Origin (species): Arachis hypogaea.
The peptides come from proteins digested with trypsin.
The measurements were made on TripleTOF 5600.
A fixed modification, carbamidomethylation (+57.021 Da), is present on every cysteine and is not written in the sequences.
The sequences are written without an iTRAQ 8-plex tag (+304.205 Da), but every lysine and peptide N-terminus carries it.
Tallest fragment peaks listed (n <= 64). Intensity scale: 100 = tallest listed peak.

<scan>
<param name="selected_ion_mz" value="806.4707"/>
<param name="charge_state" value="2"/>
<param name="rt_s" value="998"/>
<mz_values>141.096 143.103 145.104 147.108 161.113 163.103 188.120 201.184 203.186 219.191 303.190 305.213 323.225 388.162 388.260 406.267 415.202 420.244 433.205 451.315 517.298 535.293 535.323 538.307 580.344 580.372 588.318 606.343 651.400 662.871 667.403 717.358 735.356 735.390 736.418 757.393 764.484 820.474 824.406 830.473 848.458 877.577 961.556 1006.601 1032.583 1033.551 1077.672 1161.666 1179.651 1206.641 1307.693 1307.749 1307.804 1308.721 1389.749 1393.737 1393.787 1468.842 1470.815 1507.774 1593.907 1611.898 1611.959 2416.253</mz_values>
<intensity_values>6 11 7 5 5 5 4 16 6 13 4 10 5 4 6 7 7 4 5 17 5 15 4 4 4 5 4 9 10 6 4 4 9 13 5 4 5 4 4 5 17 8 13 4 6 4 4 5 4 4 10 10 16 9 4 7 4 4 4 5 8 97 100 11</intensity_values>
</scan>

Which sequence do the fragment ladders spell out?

The uncharged mass of the precursor at m/z 806.4707 (2+) is 1610.927 Da.

The y series is read from the C-terminus and starts from water plus a proton (19.018):
y1 451.315: +432.297 = K(+304.21)
y2 580.372: +129.057 = E
y3 651.400: +71.028 = A
y4 764.484: +113.084 = L/I
y5 877.577: +113.093 = L/I
y6 1006.601: +129.024 = E
From the final y ion to the full peptide (MH+): 605.33 = an open gap

b ions in order from the N-terminus, measured from a proton (1.007):
b1 406.267: +405.260 = T with the terminal +304.21
b2 535.293: +129.026 = E
b3 606.343: +71.050 = A
b4 735.390: +129.047 = E
b5 848.458: +113.068 = L/I
b6 961.556: +113.098 = L/I
b7 1032.583: +71.027 = A
Last b ion to whole peptide (MH+, less water): 561.34 = a gap (could be E + K(+304.21), in either order)

The assignment is TEAELLAEK, and calculation gives its mass as 1610.934 Da. The ladders do not distinguish L from I.

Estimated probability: 0.99
Fragment annotation:
  451.315 y(1) +K
  580.372 y(2) +E
  651.400 y(3) +A
  764.484 y(4) +L
  877.577 y(5) +L
  1006.601 y(6) +E
  406.267 b(1) +T
  535.293 b(2) +E
  606.343 b(3) +A
  735.390 b(4) +E
  848.458 b(5) +L
  961.556 b(6) +L
  1032.583 b(7) +A
  517.298 b(2)-H2O
  588.318 b(3)-H2O
  717.358 b(4)-H2O
  820.474 a(5)
  305.213 cleaved tag